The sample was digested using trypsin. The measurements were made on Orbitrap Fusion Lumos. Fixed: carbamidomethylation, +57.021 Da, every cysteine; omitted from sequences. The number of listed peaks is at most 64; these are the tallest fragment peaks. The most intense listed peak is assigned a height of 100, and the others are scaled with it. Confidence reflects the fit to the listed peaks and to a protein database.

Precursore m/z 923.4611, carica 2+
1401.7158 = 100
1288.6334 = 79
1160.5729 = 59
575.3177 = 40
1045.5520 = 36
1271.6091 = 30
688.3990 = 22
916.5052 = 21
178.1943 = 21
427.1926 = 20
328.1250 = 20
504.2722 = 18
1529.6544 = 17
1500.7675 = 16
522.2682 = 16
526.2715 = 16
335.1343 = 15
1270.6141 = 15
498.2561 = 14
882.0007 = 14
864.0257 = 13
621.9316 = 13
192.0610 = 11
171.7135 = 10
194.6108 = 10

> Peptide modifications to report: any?
None to report.

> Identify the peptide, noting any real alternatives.
GGSGSVLQDEEVLASLER
Match probability: 99%

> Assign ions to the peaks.
504.2722 y4, 575.3177 y5, 688.3990 y6, 916.5052 y8, 1045.5520 y9, 1160.5729 y10, 1288.6334 y11, 1401.7158 y12, 1500.7675 y13, 1271.6091 b13, 1270.6141 y11-18, 328.1250 b5-18, 427.1926 b6-18

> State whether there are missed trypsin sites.
No.

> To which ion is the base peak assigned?
Assignment for m/z 1401.7158: y12, i.e. the last 12 residues (LQDEEVLASLER), charge 1+.

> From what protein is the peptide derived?
Ubiquitin-associated protein 1 (UBAP1, Q9NZ09), residues 203 to 220.